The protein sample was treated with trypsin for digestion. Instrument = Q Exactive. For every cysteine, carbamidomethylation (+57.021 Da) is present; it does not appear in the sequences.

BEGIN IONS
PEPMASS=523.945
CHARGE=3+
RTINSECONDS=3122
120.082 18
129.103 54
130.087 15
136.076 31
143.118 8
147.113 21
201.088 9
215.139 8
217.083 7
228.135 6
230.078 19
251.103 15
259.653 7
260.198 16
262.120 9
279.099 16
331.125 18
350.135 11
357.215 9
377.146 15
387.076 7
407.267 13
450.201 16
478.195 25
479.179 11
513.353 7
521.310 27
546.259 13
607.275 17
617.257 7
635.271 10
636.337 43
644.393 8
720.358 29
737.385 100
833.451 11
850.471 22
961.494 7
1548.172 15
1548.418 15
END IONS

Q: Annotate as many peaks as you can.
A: {"y6": 737.385, "y1-H2O": 129.103, "y5": 636.337, "Imm-Y": 136.076, "b6": 720.358, "y4": 521.310, "internal TDNF": 478.195, "y7": 850.471, "y1": 147.113, "internal DN": 230.078, "internal TDN": 331.125, "Imm-F": 120.082, "y2": 260.198, "internal DY": 279.099, "y1-NH3": 130.087, "internal DNF": 377.146, "internal DY-CO": 251.103, "y3": 407.267, "internal DYA": 350.135, "internal DYAE": 479.179, "internal NF": 262.120, "internal AE": 201.088, "b3": 357.215, "internal LT": 215.139, "internal TD": 217.083, "y8-H2O": 961.494}

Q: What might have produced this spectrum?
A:
#1 IKDYAELTDNFIK (confident, 99%)

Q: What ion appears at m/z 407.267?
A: The peak at m/z 407.267 comes from y3, that is, the last 3 residues (FIK), charge 1+.